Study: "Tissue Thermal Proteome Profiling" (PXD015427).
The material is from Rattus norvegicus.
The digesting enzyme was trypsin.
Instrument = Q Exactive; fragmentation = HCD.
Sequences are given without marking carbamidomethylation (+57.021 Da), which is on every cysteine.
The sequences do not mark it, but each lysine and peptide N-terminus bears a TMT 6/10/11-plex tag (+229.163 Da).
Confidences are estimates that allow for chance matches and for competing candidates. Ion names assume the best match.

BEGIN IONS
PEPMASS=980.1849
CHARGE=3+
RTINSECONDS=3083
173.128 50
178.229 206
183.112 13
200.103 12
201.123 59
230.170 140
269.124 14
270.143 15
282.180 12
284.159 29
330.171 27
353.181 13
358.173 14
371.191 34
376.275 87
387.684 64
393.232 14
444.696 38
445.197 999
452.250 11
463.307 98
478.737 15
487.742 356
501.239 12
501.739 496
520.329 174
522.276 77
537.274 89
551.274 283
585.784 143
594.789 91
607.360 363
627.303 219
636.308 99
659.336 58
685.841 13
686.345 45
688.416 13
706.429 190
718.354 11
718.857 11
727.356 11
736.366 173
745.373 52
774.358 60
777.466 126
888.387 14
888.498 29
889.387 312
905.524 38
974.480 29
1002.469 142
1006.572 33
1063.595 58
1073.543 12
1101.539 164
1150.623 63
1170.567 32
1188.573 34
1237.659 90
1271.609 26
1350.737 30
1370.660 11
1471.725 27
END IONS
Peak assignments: 376.275 = y(1), 463.307 = y(2), 520.329 = y(3), 607.360 = y(4), 706.429 = y(5), 777.466 = y(6), 905.524 = y(7), 1006.572 = y(8), 1063.595 = y(9), 1150.623 = y(10), 1237.659 = y(11), 1350.737 = y(12), 393.232 = b(1), 522.276 = b(2), 659.336 = b(3), 330.171 = b(3) 2+, 774.358 = b(4), 387.684 = b(4) 2+, 889.387 = b(5), 445.197 = b(5) 2+, 1002.469 = b(6), 501.739 = b(6) 2+, 1101.539 = b(7), 551.274 = b(7) 2+, 1188.573 = b(8), 594.789 = b(8) 2+, 745.373 = b(11) 2+, 688.416 = y(5)-H2O, 888.498 = y(7)-NH3, 1170.567 = b(8)-H2O, 585.784 = b(8)-H2O 2+, 1271.609 = b(9)-H2O, 636.308 = b(9)-H2O 2+, 685.841 = b(10)-H2O 2+, 1471.725 = b(11)-H2O, 736.366 = b(11)-H2O 2+, 974.480 = a(6), 1073.543 = a(7), 173.128 = int TV-CO, 183.112 = int TV-H2O, 200.103 = int QA, 201.123 = int TV, 358.173 = int GTQA, 230.170 = tag ion
Peptide candidates: {"YEHDDIVSTVTVLSSGTQAVSGSK": "very high"}
Chemical formula: C121[13C]8H210N30[15N]2O45; Matched intensity: 81%; From protein: Methylosome protein WDR77 (Wdr77, Q4QR85); Location: 122-145; Species: Rattus norvegicus; Observed mass: 2937.533 Da; Order taken from the database: T9-T11